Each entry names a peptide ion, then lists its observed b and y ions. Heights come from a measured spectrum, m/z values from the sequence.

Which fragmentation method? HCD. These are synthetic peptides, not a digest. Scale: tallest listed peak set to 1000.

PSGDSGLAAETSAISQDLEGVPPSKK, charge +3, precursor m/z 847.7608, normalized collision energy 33
-----
147.113 (39) <y1>
185.092 (53) <b2>
242.114 (42) <b3>
275.208 (19) <y2>
278.676 (7) <y5 2+>
357.140 (116) <b4>
362.240 (15) <y3>
459.293 (89) <y4>
501.194 (11) <b6>
556.345 (1000) <y5>
599.327 (9) <y11 2+>
614.278 (80) <b7>
642.843 (19) <y12 2+>
655.414 (26) <y6>
685.315 (103) <b8>
699.385 (12) <y13 2+>
712.435 (101) <y7>
756.352 (82) <b9>
828.944 (7) <y16 2+>
841.478 (87) <y8>
885.395 (73) <b10>
928.984 (12) <y18 2+>
954.562 (51) <y9>
964.502 (16) <y19 2+>
986.443 (23) <b11>
1069.589 (68) <y10>
1073.475 (22) <b12>
1093.071 (15) <y22 2+>
1144.512 (59) <b13>
1197.647 (30) <y11>
1222.611 (16) <y25 2+>
1257.596 (38) <b14>
1284.679 (122) <y12>
1397.763 (38) <y13>
1468.801 (11) <y14>
1555.833 (16) <y15>
1587.713 (15) <b17>
1656.880 (11) <y16>
1785.923 (8) <y17>
-----

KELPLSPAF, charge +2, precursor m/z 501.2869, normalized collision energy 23
-----
166.086 (642) <y1>
237.123 (44) <y2>
258.145 (20) <b2>
334.176 (983) <y3>
334.703 (20) <b6 2+>
371.229 (538) <b3>
383.229 (100) <b7 2+>
418.747 (137) <b8 2+>
421.208 (239) <y4>
468.282 (22) <b4>
534.292 (17) <y5>
581.366 (231) <b5>
631.345 (529) <y6>
668.398 (1000) <b6>
744.429 (37) <y7>
765.451 (16) <b7>
836.488 (835) <b8>
-----

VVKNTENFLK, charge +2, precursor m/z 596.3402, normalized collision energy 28
-----
147.113 (150) <y1>
199.144 (161) <b2>
260.197 (59) <y2>
327.239 (23) <b3>
393.211 (14) <b7 2+>
407.265 (36) <y3>
441.282 (54) <b4>
497.272 (1000) <y8 2+>
521.308 (129) <y4>
546.806 (303) <y9 2+>
650.351 (55) <y5>
671.372 (17) <b6>
751.398 (150) <y6>
785.415 (25) <b7>
865.441 (635) <y7>
932.484 (43) <b8>
993.536 (611) <y8>
1045.568 (42) <b9>
1092.605 (28) <y9>
-----

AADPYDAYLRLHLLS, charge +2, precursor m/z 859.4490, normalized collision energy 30
-----
110.071 (178) <imm(H)>
143.081 (171) <b2>
219.134 (46) <y2>
258.108 (261) <b3>
332.218 (21) <y3>
355.161 (127) <b4>
469.277 (125) <y4>
518.225 (58) <b5>
543.327 (27) <y9 2+>
568.772 (41) <b10 2+>
582.361 (41) <y5>
600.840 (37) <y10 2+>
625.314 (25) <b11 2+>
633.251 (92) <b6>
682.372 (48) <y11 2+>
693.844 (668) <b12 2+>
704.289 (97) <b7>
730.898 (1000) <y12 2+>
738.462 (196) <y6>
750.386 (592) <b13 2+>
788.412 (189) <y13 2+>
806.928 (233) <b14 2+>
823.930 (17) <y14 2+>
851.546 (215) <y7>
867.352 (58) <b8>
1014.609 (271) <y8>
1085.647 (328) <y9>
1136.537 (75) <b10>
1200.674 (329) <y10>
1249.621 (155) <b11>
1363.737 (171) <y11>
1386.680 (76) <b12>
1460.790 (194) <y12>
1575.817 (23) <y13>
-----

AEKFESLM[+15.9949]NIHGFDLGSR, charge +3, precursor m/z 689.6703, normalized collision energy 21
-----
175.119 (61) <y1>
201.087 (126) <b2>
319.172 (24) <y3>
329.182 (199) <b3>
432.257 (388) <y4>
444.720 (179) <y8 2+>
476.250 (224) <b4>
501.262 (28) <y9 2+>
533.747 (67) <b9 2+>
547.283 (35) <y5>
558.283 (65) <y10 2+>
590.289 (91) <b10 2+>
605.293 (172) <b5>
631.801 (95) <y11 2+>
658.819 (274) <b11 2+>
687.330 (62) <b12 2+>
688.343 (151) <y12 2+>
692.325 (43) <b6>
694.352 (42) <y6>
731.859 (408) <y13 2+>
751.373 (287) <y7>
760.864 (17) <b13 2+>
796.380 (554) <y14 2+>
805.409 (51) <b7>
818.377 (290) <b14 2+>
869.914 (1000) <y15 2+>
874.919 (22) <b15 2+>
888.432 (226) <y8>
933.962 (177) <y16 2+>
946.946 (25) <b17 2+>
952.444 (21) <b8>
1066.487 (20) <b9>
1115.559 (23) <y10>
1179.571 (39) <b10>
-----